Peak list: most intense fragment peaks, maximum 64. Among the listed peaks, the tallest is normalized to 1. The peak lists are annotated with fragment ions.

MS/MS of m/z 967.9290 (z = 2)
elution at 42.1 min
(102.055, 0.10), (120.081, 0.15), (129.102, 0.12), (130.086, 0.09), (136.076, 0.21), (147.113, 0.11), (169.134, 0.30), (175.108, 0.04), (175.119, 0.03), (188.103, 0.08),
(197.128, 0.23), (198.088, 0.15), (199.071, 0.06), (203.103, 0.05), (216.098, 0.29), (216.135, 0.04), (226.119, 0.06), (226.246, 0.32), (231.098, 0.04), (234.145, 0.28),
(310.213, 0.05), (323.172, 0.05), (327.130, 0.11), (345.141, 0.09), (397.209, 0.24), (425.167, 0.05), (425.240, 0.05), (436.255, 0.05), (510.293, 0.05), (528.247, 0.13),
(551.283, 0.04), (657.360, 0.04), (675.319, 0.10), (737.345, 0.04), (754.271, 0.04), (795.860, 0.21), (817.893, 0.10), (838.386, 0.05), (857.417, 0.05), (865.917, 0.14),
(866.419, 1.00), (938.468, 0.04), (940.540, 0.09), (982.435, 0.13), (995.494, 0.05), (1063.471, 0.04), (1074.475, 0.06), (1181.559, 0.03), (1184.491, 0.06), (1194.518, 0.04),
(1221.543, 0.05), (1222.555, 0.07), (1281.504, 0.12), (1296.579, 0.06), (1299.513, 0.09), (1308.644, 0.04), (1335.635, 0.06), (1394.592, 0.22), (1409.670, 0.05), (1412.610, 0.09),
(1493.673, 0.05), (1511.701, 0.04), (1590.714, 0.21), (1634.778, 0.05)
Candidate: unknown
Precursor neutral mass: 1933.843 Da

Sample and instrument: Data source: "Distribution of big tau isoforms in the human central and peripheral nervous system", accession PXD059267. This one is from Homo sapiens. Tissue homogenates; tau immunoprecipitated with antibody cocktail, reduced/alkylated, on-bead trypsin digestion, HLB desalting; nanoLC C18 (HSS T3) 55 min gradient on Orbitrap Exploris 480, positive mode DDA with HCD. Sample details: material: spinal cord. Peptides were produced with trypsin as the protease. Acquisition: HCD on Orbitrap Exploris 480.